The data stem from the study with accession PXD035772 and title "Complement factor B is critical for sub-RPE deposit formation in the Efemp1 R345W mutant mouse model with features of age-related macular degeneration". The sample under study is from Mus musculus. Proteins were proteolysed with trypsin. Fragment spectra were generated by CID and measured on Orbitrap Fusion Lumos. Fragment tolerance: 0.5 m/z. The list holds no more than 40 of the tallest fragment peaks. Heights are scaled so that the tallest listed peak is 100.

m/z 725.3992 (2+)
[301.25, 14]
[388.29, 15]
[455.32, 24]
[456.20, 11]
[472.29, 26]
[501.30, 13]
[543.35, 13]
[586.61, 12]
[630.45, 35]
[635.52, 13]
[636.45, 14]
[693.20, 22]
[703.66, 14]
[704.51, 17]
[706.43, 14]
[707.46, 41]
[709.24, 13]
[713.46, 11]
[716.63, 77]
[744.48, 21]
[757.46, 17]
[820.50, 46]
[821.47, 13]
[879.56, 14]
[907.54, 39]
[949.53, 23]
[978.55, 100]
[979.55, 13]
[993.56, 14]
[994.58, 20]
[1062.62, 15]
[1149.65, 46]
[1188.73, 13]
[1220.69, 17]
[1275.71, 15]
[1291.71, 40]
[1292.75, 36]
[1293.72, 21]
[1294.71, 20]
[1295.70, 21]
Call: [TMT6plex]-ASLENYAPLSR, 0.99
Modifications: a TMT 6/10/11-plex tag on the N-terminus
Molecular formula: C61[13C]4H105N16[15N]O20
Calculated monoisotopic mass: 1448.7826 Da
Precursor error: +0.8 ppm
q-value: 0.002
Protein: Cytochrome b-c1 complex subunit 2, mitochondrial (Uqcrc2, Q9DB77)
Taxon: Mus musculus
Observed mass: 1448.784 Da
What each peak is:
- b7, 978.55
- precursor-H2O++, 716.63
- y10, 1149.65
- y7, 820.50
- b6, 907.54
- b4, 630.45
- y4, 472.29
- y4-NH3, 455.32
- y8, 949.53
- b5, 744.48
- y9, 1062.62
- b10, 1275.71
- b2, 388.29
- b1, 301.25
- a6, 879.56
- y6, 706.43
- y5, 543.35
- y7 iso1, 821.47
- b7 iso1, 979.55
- b3, 501.30
- b9, 1188.73